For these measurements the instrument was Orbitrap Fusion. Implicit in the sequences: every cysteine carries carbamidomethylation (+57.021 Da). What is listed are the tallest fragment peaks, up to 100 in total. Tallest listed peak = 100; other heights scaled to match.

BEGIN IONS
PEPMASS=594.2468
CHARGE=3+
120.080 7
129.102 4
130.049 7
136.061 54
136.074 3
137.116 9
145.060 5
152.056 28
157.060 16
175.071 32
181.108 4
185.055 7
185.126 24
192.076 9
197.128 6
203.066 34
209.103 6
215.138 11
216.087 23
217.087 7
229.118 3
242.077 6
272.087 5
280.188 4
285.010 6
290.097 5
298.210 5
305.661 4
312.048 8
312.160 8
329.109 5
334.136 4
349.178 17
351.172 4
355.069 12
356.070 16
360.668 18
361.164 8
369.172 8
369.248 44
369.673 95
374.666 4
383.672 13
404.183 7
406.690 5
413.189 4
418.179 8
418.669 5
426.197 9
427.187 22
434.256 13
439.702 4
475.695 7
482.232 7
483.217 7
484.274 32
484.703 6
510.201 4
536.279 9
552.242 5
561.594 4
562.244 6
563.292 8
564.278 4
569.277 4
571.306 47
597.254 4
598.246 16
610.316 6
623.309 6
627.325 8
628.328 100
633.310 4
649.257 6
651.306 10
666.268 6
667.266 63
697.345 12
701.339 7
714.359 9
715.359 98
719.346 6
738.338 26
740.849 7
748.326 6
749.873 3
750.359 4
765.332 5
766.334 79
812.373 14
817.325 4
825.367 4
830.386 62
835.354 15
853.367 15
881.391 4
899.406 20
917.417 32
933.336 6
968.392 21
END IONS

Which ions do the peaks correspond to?
| m/z | ion |
|---|---|
| 185.126 | y(1) +R[Label:13C(6)15N(4)] |
| 298.210 | y(2) +L |
| 369.248 | y(3) +A |
| 484.274 | y(4) +D |
| 571.306 | y(5) +S |
| 628.328 | y(6) +G |
| 715.359 | y(7) +S |
| 830.386 | y(8) +D |
| 917.417 | y(9) +S |
| 203.066 | b(2) +DS |
| 426.197 | b(4) +GR[Label:13C(6)15N(4)] |
| 483.217 | b(5) +G |
| 598.246 | b(6) +D |
| 610.316 | y(6)-H2O |
| 305.661 | y(6)-H2O++ |
| 697.345 | y(7)-H2O |
| 349.178 | y(7)-H2O++ |
| 812.373 | y(8)-H2O |
| 406.690 | y(8)-H2O++ |
| 899.406 | y(9)-H2O |
| 740.849 | y(15)-H3PO4++ |
| 185.055 | b(2)-H2O |
| 242.077 | b(3)-H2O |
| 667.266 | b(7)-H3PO4 |
| 334.136 | b(7)-H3PO4++ |
| 766.334 | b(8)-H3PO4 |
| 383.672 | b(8)-H3PO4++ |
| 853.367 | b(9)-H3PO4 |
| 933.336 | b(9)-H2O |
| 427.187 | b(9)-H3PO4++ |
| 968.392 | b(10)-H3PO4 |
| 484.703 | b(10)-H3PO4++ |
| 175.071 | a(2) |
| 145.060 | internal SG |
| 272.087 | internal SDS-H2O |
| 290.097 | internal SDS |

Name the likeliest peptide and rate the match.
DSGR[Label:13C(6)15N(4)]GDS[Phospho]VSDSGSDALR[Label:13C(6)15N(4)]
Certainty: very strong, 99%